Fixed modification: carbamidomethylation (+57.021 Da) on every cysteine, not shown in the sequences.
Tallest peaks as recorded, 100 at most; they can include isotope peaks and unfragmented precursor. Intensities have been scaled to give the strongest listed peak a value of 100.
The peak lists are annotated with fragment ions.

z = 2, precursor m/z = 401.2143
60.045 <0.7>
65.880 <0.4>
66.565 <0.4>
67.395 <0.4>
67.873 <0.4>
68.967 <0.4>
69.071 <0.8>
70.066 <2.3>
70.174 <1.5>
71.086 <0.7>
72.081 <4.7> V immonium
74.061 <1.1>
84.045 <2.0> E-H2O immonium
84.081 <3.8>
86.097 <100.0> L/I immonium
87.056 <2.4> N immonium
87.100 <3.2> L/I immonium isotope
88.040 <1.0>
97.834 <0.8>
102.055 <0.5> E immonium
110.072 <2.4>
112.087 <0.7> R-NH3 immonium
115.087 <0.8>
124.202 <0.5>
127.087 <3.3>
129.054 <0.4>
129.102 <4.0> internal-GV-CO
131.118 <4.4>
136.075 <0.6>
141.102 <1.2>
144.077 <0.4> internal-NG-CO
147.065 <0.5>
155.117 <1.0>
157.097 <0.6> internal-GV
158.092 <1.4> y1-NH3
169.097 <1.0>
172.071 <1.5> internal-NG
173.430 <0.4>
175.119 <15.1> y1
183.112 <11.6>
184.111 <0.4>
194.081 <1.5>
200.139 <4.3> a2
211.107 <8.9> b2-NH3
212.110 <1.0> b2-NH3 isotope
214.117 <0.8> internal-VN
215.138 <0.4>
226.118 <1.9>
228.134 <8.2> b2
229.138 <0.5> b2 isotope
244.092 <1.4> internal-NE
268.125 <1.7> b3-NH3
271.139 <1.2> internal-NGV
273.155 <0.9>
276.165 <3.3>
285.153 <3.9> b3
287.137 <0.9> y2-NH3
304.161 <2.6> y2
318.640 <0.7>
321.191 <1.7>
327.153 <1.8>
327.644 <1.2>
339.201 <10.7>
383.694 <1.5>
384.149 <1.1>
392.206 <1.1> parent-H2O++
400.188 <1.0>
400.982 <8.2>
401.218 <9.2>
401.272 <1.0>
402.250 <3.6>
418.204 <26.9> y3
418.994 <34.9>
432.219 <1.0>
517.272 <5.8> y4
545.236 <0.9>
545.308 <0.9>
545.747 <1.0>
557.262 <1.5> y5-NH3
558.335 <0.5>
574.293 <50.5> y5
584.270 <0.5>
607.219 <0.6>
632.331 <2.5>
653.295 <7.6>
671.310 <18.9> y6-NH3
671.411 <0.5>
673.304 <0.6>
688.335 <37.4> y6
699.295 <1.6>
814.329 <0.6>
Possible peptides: {"LNGVNER": 0.99}
Chemical formula: C32H56N12O12
Theoretical neutral mass: 800.4141 Da
Intensity explained: 68%
Bond coverage: 6 of 6
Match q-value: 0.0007
Residues the ladder does not order: none

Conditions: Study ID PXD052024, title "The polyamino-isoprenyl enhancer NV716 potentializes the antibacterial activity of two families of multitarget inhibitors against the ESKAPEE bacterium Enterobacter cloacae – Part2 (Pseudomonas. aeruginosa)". Source organism: Pseudomonas aeruginosa BWHPSA046. Conditions of this sample: strain: PAO1; material: total cell lysate; extract: streptavidin enrichment of desthiobiotin-clicked proteins. Proteolysis: trypsin. Spectra from Q Exactive Plus. The peak lists were processed by MaxQuant, which moves fragments of known charge to their 1+ m/z.